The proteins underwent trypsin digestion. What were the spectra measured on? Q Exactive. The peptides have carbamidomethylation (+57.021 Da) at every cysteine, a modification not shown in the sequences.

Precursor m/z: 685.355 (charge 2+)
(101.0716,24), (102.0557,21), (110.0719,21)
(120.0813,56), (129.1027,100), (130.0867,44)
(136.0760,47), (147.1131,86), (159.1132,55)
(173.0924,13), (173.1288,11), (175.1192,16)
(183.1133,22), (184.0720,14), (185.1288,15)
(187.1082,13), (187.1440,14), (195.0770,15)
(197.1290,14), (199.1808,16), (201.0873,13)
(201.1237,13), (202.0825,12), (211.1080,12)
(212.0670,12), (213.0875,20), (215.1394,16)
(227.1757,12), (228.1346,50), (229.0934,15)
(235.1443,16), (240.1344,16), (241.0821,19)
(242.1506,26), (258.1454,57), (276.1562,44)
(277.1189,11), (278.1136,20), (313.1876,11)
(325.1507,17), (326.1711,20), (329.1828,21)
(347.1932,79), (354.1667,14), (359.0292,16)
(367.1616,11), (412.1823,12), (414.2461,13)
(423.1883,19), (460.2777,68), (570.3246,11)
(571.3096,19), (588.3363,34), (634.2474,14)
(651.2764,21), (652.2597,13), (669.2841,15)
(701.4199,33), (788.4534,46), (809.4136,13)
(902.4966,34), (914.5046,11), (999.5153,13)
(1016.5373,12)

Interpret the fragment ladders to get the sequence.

The precursor at m/z 685.355 with charge 2+ has a neutral mass of 1368.695 Da.

Reading the y ions from the C-terminus, with water plus a proton (19.018) as the start:
y1 147.1131: +128.0953 = K
y2 276.1562: +129.0431 = E
y3 347.1932: +71.0370 = A
y4 460.2777: +113.0845 = L/I
y5 588.3363: +128.0586 = Q
y6 701.4199: +113.0836 = L/I
y7 788.4534: +87.0335 = S
y8 902.4966: +114.0432 = N
y9 1016.5373: +114.0407 = N
Subtract the last y ion from the whole peptide (MH+): 353.17 = a gap, left open

With a proton (1.007) as the starting point, the b ladder from the N-terminus reads:
b? 241.0821: +240.0748 = a gap, left open
b? 354.1667: +113.0846 = L/I
b? 669.2841: +315.1174 = a mass that would fit E + W

Partial sequence: [240.0748]LNNSLQLAEK. Each L may be isoleucine.

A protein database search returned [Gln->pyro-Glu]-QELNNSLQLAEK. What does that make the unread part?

[Gln->pyro-Glu]-QE accounts for the 240.0748 gap (calc. 240.075).
Its calculated mass is 1368.689 Da, and the precursor gives 1368.695.

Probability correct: 0.99
Ion assignments:
101.07  immonium Q
102.06  immonium E
129.10  y(1)-H2O
130.09  y(1)-NH3
147.11  y(1)
173.09  int AE-CO
173.13  int SL-CO
183.11  int SL-H2O
184.07  int NS-H2O
185.13  int LA
201.09  int AE
201.12  int SL
202.08  int NS
213.09  a(2)
228.13  int LN
229.09  int NN
241.08  b(2)
242.15  int LQ
258.15  y(2)-H2O
276.16  y(2)
313.19  int QLA
326.17  a(3)
329.18  y(3)-H2O
347.19  y(3)
354.17  b(3)
460.28  y(4)
570.32  y(5)-H2O
571.31  y(5)-NH3
588.34  y(5)
651.28  b(6)-H2O
652.26  b(6)-NH3
669.28  b(6)
701.42  y(6)
788.45  y(7)
902.50  y(8)
999.52  y(9)-NH3
1016.54  y(9)